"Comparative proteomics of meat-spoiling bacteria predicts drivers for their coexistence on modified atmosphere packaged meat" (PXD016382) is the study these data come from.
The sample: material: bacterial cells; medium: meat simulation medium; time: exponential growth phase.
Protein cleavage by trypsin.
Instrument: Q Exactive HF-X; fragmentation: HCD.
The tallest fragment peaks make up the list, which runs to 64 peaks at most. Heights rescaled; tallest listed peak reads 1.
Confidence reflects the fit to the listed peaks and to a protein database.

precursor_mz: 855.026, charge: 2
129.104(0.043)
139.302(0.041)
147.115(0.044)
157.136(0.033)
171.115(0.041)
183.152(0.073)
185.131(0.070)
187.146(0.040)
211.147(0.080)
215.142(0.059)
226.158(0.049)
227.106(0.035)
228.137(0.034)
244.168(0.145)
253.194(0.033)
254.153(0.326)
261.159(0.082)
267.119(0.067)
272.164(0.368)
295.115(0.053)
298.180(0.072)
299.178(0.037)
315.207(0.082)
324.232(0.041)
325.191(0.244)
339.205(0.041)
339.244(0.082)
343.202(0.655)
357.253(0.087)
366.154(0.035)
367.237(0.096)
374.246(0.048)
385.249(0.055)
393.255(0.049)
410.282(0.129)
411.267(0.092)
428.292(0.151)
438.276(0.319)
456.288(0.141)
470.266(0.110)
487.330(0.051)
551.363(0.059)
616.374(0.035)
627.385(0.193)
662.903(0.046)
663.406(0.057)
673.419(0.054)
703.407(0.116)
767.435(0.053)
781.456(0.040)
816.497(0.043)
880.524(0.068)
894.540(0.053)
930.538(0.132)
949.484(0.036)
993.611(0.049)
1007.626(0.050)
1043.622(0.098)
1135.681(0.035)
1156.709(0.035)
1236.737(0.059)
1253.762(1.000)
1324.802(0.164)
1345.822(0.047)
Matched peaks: 147.12 -> y1+, 261.16 -> y2+, 374.25 -> y3+, 487.33 -> y4+, 616.37 -> y5+, 703.41 -> y6+, 816.50 -> y7+, 930.54 -> y8+, 1043.62 -> y9+, 1156.71 -> y10+, 1253.76 -> y11+, 627.39 -> y11++, 1324.80 -> y12+, 662.90 -> y12++, 171.12 -> b2+, 272.16 -> b3+, 385.25 -> b4+, 456.29 -> b5+, 129.10 -> y1-H2O+, 1236.74 -> y11-NH3+, 254.15 -> b3-H2O+, 367.24 -> b4-H2O+, 438.28 -> b5-H2O+, 244.17 -> a3+, 357.25 -> a4+, 428.29 -> a5+, 157.14 -> internal LA-CO, 183.15 -> internal PL-CO, 185.13 -> internal LA, 187.15 -> internal TL-CO, 211.15 -> internal PL, 215.14 -> internal TL, 228.14 -> internal LN, 324.23 -> internal PLL, 343.20 -> internal GTLA, 470.27 -> internal ELLN, 551.36 -> internal PLLNI, 663.41 -> y12++ isotope
Proposed peptide: IGTLAPLLNISELLNK, probability 99%
Theoretical neutral mass: 1708.0135 Da | Explained intensity: 76% | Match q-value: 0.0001 | Order taken from the database: I1-G2
Further peaks fit a co-eluting peptide: MYAPLQILSAYSLLK (2+, m/z 855.99): 295.12 -> b2+, 366.15 -> b3+, 781.46 -> y7+, 894.54 -> y8+, 1007.63 -> y9+, 1135.68 -> y10+, 1345.82 -> y12+